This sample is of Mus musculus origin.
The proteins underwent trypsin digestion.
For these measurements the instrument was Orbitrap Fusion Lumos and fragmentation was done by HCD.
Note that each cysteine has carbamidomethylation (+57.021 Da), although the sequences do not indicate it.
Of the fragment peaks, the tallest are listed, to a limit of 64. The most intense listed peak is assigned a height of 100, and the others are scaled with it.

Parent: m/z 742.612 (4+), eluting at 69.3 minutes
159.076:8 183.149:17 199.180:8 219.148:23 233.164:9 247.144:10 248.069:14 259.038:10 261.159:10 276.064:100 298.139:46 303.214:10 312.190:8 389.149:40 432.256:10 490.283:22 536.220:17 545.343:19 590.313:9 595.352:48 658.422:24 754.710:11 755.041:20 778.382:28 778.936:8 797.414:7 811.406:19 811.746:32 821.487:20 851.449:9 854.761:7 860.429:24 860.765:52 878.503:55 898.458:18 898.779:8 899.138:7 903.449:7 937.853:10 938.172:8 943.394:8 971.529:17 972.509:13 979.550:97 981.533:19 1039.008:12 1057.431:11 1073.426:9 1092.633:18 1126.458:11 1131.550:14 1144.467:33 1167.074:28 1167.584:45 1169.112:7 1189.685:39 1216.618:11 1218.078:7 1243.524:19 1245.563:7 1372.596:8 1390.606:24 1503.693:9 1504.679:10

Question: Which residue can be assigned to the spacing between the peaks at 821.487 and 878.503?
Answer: Taking the difference yields 57.016, in agreement with glycine (G), residue mass 57.021.

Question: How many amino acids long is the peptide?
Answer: 26 residues long.

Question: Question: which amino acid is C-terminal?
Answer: Lysine, i.e. K.

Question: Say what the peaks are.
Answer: 303.214 = y2, 432.256 = y3, 545.343 = y4, 658.422 = y5, 821.487 = y6, 878.503 = y7, 979.550 = y8, 490.283 = y8^2, 1092.633 = y9, 1189.685 = y10, 595.352 = y10^2, 1131.550 = y20^2, 754.710 = y20^3, 1167.074 = y21^2, 778.382 = y21^3, 1216.618 = y22^2, 811.406 = y22^3, 860.429 = y23^3, 276.064 = b2, 389.149 = b3, 536.220 = b4, 972.509 = y18-17^2, 248.069 = a2, 159.076 = int(TG), 219.148 = int(FV-28), 233.164 = int(IF-28), 247.144 = int(FV), 261.159 = int(IF), 312.190 = int(PIT), 755.041 = y20^3 M+1, 811.746 = y22^3 M+1, 860.765 = y23^3 M+1, 1167.584 = y21^2 M+1

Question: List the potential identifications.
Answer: DCIFVAWDRPDSDGGSPITGYLIERK
Confidence: very strong, 99%
Lower-ranked matches: none found

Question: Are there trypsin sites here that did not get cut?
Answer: 1, C-terminal to R25.

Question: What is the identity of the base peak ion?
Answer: m/z 276.064, ion b2, the first 2 residues (DC), charge 1+.

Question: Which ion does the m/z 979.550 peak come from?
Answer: Peak at m/z 979.550, assigned y8: the last 8 residues (TGYLIERK), charge 1+.